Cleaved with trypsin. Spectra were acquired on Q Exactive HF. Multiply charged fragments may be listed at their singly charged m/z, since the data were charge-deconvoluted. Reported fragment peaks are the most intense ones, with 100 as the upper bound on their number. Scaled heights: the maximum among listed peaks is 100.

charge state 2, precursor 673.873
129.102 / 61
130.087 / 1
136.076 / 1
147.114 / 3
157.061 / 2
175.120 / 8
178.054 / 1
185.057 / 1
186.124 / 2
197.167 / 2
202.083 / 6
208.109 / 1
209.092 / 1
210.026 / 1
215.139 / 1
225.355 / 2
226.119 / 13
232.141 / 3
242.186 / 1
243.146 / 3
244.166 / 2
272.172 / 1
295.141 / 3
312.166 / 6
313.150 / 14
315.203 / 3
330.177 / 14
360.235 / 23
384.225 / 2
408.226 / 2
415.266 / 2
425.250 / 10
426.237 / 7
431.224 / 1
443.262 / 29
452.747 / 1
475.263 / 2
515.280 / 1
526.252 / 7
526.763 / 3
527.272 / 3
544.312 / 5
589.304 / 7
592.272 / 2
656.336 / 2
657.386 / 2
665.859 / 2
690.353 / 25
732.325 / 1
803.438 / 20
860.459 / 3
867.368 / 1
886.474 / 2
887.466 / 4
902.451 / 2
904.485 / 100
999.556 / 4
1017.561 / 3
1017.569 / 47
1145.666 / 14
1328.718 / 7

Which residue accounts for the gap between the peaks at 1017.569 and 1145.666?
The spacing comes out at 128.097. That corresponds to lysine (K), residue mass 128.095.

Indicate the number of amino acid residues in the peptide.
It has 12 residues.

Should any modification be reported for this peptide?
No.

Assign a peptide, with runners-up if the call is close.
SNKITITNDKGR (confidence 0.99)

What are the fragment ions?
175.120 [y1] | 185.057 [b2-17] | 186.124 [KG internal] | 202.083 [b2] | 215.139 [IT internal] | 232.141 [y2] | 242.186 [KI internal] | 243.146 [NK internal] | 312.166 [b3-18] | 313.150 [b3-17] | 330.177 [b3] | 360.235 [y3] | 415.266 [a4] | 425.250 [b4-18] | 426.237 [b4-17] | 443.262 [b4] | 452.747 [y8^2+] | 475.263 [y4] | 544.312 [b5] | 589.304 [y5] | 690.353 [y6] | 803.438 [y7] | 886.474 [y8-18] | 887.466 [y8-17] | 904.485 [y8] | 999.556 [y9-18] | 1017.569 [y9] | 1145.666 [y10]

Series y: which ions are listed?
y1, y2, y3, y4, y5, y6, y7, y8, y9 and y10.

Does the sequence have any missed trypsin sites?
Missed sites: 2, after K3 and K10.

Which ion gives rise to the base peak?
Ion y8 is the peak at m/z 904.485: the last 8 residues (TITNDKGR), charge 1+.